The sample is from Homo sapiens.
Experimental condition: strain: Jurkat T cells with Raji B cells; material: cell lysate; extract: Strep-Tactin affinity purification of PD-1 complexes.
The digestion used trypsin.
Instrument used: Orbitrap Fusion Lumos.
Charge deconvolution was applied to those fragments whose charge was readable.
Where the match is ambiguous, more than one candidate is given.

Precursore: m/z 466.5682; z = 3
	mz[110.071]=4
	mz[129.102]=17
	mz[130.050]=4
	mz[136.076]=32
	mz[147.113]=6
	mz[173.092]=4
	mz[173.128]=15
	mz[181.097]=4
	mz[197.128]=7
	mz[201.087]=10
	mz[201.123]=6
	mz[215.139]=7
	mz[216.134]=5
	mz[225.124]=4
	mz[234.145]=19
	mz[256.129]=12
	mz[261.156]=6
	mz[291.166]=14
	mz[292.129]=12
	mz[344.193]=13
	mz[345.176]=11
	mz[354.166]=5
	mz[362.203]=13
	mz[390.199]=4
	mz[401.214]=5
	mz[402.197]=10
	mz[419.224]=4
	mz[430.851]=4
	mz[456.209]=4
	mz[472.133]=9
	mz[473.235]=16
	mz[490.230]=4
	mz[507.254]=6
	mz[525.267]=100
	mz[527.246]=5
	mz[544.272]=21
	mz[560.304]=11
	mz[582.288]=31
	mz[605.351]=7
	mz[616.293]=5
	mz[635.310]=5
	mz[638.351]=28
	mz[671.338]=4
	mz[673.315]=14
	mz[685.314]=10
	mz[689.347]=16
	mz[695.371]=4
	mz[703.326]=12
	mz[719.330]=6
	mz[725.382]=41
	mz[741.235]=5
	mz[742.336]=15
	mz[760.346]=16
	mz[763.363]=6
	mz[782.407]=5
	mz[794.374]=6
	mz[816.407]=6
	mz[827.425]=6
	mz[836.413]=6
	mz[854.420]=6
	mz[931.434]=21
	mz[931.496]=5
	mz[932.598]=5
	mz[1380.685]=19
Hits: {"(+57.02)-SKAEAESLYQSK": 0.65, "SK(+57.02)AEAESLYQSK": 0.05}
The fragments leave the site open.
Precursor neutral mass: 1396.683 Da
Labelled peaks (best match): y1-18 = 129.102; immonium Y = 136.076; y1 = 147.113; y3-17^2 = 173.092; int. SL-28 = 173.128; int. AE = 201.087; int. SL = 201.123; y2-18 = 216.134; y2 = 234.145; b2-17 = 256.129; int. YQ = 292.129; b3 = 344.193; y3-17 = 345.176; y3 = 362.203; b4-17 = 456.209; b4 = 473.235; y4-18 = 507.254; y4 = 525.267; b5-17 = 527.246; b5 = 544.272; y5 = 638.351; b6 = 673.315; y6 = 725.382; b7-18 = 742.336; b7 = 760.346; y7-18 = 836.413; y7 = 854.420